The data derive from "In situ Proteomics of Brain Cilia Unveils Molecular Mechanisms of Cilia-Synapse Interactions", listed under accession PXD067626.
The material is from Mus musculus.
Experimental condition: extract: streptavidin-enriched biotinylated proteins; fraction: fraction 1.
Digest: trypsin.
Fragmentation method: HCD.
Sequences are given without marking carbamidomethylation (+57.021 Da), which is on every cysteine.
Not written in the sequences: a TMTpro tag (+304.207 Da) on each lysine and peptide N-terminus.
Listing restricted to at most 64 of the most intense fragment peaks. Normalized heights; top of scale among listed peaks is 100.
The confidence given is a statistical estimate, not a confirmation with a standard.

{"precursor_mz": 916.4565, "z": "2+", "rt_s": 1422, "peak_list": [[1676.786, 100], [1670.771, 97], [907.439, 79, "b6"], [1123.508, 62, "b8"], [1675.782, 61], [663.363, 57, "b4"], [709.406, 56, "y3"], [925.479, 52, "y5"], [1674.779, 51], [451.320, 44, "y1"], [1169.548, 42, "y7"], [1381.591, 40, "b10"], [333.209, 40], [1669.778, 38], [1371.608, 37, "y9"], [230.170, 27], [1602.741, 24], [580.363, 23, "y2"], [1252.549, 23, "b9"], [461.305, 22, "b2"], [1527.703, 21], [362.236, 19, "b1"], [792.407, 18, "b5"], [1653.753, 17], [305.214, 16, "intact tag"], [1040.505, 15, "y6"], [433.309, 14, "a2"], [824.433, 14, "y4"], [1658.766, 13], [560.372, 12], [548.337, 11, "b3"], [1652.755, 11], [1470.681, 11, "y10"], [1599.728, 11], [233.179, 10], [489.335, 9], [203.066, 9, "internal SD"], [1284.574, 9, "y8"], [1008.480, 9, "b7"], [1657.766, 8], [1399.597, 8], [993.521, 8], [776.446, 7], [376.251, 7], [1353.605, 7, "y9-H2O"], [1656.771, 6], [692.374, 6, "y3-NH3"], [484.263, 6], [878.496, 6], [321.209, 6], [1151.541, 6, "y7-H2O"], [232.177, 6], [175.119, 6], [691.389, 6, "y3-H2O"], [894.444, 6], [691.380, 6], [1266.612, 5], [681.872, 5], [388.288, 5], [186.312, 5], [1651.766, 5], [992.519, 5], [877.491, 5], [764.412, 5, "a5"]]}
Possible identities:
* GVSDEDTDEEK - 0.99
Modifications: only the fixed ones | Theoretical neutral mass: 1830.8980 Da | Mass error: +0.2 ppm | Matched intensity: 52% | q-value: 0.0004 | Residues whose order the peaks leave open: none